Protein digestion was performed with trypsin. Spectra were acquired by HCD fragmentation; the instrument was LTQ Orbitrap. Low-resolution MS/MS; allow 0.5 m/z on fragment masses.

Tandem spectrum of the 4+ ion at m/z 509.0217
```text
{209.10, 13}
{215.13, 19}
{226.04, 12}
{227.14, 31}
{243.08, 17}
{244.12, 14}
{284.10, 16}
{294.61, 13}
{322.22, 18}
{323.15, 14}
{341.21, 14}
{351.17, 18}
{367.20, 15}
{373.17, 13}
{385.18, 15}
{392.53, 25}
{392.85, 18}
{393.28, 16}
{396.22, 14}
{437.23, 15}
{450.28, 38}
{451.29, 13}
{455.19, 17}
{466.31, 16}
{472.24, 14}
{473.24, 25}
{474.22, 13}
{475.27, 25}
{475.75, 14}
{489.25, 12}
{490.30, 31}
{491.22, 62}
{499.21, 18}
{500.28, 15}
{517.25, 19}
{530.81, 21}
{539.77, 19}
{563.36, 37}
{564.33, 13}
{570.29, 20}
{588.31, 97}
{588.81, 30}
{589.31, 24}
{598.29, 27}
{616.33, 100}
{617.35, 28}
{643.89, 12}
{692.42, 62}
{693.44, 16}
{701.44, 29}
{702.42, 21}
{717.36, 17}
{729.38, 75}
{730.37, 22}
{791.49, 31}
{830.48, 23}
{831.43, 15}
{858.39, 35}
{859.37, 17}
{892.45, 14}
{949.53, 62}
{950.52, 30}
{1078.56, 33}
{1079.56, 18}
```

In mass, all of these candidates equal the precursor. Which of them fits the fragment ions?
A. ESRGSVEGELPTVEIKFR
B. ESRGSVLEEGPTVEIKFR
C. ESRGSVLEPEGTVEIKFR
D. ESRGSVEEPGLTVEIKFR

The answer is ESRGSVLEPEGTVEIKFR, option C.

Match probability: 0.99
Matched peaks:
- y2, 322.22
- y3, 450.28
- y4, 563.36
- y5, 692.42
- y6, 791.49
- y6++, 396.22
- y7, 892.45
- y8, 949.53
- y8++, 475.27
- y9, 1078.56
- y9++, 539.77
- y10++, 588.31
- y10+++, 392.85
- b3, 373.17
- b5, 517.25
- b6, 616.33
- b7, 729.38
- b8, 858.39
- b5-H2O, 499.21
- b6-H2O, 598.29
- a5, 489.25
- a8, 830.48
- y3 M+1, 451.29
- y4 M+1, 564.33
- b6 M+1, 617.35
- y5 M+1, 693.44
- b7 M+1, 730.37
- b8 M+1, 859.37
- y8 M+1, 950.52
- y9 M+1, 1079.56